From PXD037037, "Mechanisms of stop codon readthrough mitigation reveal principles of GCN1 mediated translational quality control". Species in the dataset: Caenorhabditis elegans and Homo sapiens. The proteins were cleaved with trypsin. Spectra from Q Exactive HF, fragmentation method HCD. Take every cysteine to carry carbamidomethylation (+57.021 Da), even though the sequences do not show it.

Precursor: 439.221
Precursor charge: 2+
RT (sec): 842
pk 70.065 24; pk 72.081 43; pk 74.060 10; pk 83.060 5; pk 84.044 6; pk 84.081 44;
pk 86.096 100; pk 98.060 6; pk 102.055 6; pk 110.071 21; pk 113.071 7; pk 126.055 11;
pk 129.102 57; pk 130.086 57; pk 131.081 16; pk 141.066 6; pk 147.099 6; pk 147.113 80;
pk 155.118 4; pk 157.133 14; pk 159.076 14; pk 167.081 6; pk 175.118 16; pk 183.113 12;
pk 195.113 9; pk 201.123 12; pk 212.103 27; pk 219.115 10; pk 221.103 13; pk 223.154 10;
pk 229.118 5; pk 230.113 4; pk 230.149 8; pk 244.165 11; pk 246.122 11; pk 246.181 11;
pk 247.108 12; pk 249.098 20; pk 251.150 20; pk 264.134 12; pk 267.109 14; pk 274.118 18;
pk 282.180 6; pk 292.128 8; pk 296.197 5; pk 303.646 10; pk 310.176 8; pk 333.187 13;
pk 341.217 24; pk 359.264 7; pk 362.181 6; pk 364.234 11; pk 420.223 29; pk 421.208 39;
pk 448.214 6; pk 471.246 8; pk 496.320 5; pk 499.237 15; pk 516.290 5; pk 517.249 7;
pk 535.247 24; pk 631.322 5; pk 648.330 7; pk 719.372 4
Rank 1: ASALSDASR
Assignment confidence: 0.99
Runners-up: n/a
PTMs: none | Calculated monoisotopic mass: 876.4301 Da | Cleavages seen: 6 of 8 | Protein: TBC1 domain family member 31 (TBC1D31, Q96DN5) | Order taken from the database: A1-S2, A7-S8
Ions assigned:
86.096  immonium L/I
131.081  a2+
141.066  b2-H2O+
159.076  b2+
175.118  y1+
212.103  b3-H2O+
230.113  b3+
333.187  y3+
448.214  y4+
535.247  y5+
648.330  y6+
719.372  y7+